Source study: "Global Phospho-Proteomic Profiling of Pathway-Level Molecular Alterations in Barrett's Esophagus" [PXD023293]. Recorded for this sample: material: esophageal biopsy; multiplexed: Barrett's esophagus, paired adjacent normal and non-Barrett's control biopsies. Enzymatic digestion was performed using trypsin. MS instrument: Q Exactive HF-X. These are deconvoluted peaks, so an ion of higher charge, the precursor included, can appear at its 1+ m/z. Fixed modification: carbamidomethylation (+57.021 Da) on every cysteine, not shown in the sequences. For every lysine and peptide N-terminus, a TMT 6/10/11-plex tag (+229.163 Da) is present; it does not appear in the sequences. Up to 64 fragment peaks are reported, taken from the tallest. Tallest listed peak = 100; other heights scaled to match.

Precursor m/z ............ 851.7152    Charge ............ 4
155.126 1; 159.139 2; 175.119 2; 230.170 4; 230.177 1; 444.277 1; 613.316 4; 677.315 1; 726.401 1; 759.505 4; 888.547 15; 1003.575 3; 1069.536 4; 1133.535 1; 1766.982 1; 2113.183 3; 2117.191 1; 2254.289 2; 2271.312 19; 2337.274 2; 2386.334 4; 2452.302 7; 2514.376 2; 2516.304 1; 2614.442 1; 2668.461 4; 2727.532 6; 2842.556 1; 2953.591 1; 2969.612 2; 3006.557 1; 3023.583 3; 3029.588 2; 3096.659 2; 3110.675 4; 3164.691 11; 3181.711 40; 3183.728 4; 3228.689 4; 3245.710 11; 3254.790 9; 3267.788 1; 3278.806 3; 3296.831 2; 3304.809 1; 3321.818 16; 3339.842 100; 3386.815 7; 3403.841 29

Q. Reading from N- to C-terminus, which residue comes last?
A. R, that is, arginine.

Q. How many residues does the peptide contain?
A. The peptide is 20 residues long.

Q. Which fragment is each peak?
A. 175.119: y1 | 759.505: y4 | 888.547: y5 | 1003.575: y6 | 1766.982: y10 | 2271.312: y12 | 2386.334: y13 | 2614.442: y15 | 2727.532: y16 | 2842.556: y17 | 677.315: b4 | 1133.535: b8 | 2516.304: b15 | 2254.289: y12-NH3 | 2953.591: y18-NH3 | 613.316: b4-CH4SO | 726.401: b5-CH4SO | 1069.536: b8-CH4SO | 2337.274: b14-CH4SO | 2452.302: b15-CH4SO | 3403.841: prec | 230.170: tag ion

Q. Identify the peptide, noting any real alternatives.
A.
* GM[Oxidation]QDLVEDFKNKYEDEINKR - 0.99

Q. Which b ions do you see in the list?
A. b4, b8 and b15.

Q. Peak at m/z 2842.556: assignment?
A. m/z 2842.556 is assigned as y17, that is, the last 17 residues (DLVEDFKNKYEDEINKR), charge 1+.

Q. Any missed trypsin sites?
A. Yes; the enzyme missed 3, after K10, K12 and K19.